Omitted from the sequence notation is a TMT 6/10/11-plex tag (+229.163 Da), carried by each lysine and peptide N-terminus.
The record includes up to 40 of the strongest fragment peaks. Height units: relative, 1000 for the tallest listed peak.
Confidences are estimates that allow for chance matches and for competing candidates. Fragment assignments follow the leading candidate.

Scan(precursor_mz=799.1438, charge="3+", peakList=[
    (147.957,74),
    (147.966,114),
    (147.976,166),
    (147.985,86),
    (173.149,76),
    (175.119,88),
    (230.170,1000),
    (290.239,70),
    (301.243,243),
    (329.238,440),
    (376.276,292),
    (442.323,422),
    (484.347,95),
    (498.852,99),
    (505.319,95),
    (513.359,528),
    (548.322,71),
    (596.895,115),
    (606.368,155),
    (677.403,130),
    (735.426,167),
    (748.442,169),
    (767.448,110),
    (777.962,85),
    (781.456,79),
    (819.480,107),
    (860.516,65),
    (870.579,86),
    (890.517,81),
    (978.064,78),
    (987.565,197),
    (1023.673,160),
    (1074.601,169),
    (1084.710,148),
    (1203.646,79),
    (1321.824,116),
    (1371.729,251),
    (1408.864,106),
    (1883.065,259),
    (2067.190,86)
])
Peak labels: tag ion (230.170), b3 (513.359), b1 (329.238), b2 (442.323), y1 (376.276), y15 (1883.065), y12 (1371.729), a1 (301.243), y8 (987.565), y5 (748.442), y9 (1074.601), y3 (606.368), y4 (677.403), b9 (1321.824), b8(2+) (596.895), y6 (819.480), b10 (1408.864), y2 (505.319), y17 (2067.190), y7 (890.517), y10 (1203.646)
Likeliest peptide: VLAPGKPAESPAAAATEK
Match confidence: 99%
Molecular formula: C99[13C]12H186N23[15N]3O31; Precursor error: +0.2 ppm; Share of listed intensity explained: 72%; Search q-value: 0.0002; Protein: NADH dehydrogenase [ubiquinone] 1 alpha subcomplex subunit 7 (NDUFA7, A0A8C0NEJ2); Precursor neutral mass: 2394.410 Da; Order not fixed by the main ion series: P4-K6, P7-A8

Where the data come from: Source species: Canis lupus familiaris. APEX2 biotin-phenol labelling, SP3 digestion with trypsin, TMT10plex labelling, high-pH fractionation into 6 fractions, nanoLC on Orbitrap Fusion Lumos, data-dependent acquisition. The sample was digested using trypsin. The instrument was Orbitrap Fusion Lumos.